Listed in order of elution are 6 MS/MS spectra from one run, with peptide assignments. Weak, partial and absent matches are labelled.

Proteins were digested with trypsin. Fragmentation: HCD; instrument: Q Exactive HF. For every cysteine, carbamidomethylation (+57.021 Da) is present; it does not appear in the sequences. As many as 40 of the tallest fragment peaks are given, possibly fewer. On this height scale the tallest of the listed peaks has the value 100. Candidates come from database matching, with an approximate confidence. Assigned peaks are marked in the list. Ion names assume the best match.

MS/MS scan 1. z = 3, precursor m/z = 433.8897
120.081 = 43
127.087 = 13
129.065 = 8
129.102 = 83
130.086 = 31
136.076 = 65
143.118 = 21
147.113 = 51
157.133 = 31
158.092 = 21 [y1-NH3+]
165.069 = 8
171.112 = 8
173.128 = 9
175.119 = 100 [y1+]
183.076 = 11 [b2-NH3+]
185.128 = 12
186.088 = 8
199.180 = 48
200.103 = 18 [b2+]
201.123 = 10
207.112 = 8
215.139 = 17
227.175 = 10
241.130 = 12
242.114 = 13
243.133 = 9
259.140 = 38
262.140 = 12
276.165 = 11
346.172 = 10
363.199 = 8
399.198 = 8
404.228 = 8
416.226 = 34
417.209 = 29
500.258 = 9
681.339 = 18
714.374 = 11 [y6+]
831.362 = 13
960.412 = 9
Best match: AQLSGQSAHLMR selected as M+1
How sure: very low, 25%
Lower-ranked matches: AQLSGQ[Deamidated]SAHLMR (very low, 10%)

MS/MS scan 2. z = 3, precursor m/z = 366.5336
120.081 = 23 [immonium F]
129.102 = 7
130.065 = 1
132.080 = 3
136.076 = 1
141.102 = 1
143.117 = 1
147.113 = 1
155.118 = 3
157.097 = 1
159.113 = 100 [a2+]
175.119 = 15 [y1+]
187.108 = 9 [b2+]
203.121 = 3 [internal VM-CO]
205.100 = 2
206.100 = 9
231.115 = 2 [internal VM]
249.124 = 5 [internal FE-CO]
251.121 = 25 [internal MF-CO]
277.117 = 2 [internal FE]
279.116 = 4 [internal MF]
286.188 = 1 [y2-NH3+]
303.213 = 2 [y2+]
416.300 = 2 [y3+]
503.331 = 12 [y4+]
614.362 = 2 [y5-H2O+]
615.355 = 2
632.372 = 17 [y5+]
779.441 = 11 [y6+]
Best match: SVMFESLKR selected as M+1
How sure: very high, 99%
Lower-ranked matches: n/a
Elemental formula: C48H81N13O14S | Order not shown by the fragments: S1-V2

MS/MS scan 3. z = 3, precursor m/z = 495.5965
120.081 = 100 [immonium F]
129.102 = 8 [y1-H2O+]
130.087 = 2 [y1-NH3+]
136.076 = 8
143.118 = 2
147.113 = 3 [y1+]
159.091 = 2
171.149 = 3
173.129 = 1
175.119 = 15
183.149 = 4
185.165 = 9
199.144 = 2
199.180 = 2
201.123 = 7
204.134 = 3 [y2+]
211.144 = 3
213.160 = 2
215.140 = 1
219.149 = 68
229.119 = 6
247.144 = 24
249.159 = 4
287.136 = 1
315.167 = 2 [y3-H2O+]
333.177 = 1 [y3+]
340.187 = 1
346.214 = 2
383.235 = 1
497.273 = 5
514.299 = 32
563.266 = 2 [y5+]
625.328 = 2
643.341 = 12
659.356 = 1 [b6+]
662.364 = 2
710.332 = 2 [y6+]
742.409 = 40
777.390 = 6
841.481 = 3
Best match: KLGMTQIFTEEGK selected as M+3
How sure: high, 90%
Lower-ranked matches: n/a
Elemental formula: C65H108N16O21S | Order not shown by the fragments: K1-Q6, T9-E10

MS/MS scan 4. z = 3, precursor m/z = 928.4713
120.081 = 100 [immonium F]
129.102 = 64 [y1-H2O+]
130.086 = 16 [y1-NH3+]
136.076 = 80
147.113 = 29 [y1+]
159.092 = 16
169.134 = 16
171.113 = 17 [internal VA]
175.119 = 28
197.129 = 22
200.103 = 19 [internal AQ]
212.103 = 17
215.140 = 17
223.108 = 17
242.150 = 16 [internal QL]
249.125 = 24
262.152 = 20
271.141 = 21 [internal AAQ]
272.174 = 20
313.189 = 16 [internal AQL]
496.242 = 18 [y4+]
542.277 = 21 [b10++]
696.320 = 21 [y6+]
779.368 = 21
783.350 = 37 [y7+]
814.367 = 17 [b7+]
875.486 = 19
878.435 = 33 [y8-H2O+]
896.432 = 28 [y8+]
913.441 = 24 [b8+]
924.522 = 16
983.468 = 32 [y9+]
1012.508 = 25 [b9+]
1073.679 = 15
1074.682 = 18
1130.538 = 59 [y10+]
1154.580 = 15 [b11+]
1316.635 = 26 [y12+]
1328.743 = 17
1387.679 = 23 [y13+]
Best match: EANKQNEVVAAQLASVFSLSAEDFSK selected as M+1
How sure: very high, 99%
Lower-ranked matches: n/a
Elemental formula: C121H192N32O43 | Order not shown by the fragments: E1-E7, Q12-L13, S15-V16, A21-E22, D23-S25

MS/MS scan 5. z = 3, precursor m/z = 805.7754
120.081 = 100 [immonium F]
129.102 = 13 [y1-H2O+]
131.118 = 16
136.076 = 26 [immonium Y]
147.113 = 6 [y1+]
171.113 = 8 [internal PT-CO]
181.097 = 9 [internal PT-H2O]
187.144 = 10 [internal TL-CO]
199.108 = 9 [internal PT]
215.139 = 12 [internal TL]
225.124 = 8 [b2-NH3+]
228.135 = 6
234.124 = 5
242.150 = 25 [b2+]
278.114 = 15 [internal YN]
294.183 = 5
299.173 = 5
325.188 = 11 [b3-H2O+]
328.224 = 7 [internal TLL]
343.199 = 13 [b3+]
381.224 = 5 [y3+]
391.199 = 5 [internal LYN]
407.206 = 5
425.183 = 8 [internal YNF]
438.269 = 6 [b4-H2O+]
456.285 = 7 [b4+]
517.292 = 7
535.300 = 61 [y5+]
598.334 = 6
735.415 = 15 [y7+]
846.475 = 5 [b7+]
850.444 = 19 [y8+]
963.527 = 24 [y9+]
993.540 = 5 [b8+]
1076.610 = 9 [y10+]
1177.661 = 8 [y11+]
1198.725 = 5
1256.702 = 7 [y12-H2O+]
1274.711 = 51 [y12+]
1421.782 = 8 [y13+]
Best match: IQTLLYNFFPTILDSLPGPHK selected as M+1
How sure: very high, 99%
Lower-ranked matches: n/a
Elemental formula: C116H176N26O30 | Order not shown by the fragments: I1-Q2, L5-N7, S15-L16, P17-G18, P19-H20

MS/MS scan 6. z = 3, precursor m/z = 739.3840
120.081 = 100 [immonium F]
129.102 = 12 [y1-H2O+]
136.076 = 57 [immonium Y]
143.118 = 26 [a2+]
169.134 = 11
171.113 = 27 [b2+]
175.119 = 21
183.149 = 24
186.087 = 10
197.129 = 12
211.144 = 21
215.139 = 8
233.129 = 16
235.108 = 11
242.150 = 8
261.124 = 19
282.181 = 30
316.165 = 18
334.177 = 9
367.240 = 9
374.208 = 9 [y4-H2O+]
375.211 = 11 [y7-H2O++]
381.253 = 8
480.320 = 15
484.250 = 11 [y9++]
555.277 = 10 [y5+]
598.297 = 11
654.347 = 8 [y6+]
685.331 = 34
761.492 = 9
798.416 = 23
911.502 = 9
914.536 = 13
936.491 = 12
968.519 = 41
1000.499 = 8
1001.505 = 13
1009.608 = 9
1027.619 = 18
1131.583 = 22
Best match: GIEFSELLDEIEAIVYSGTK selected as M+3
How sure: low, 60%
Lower-ranked matches: n/a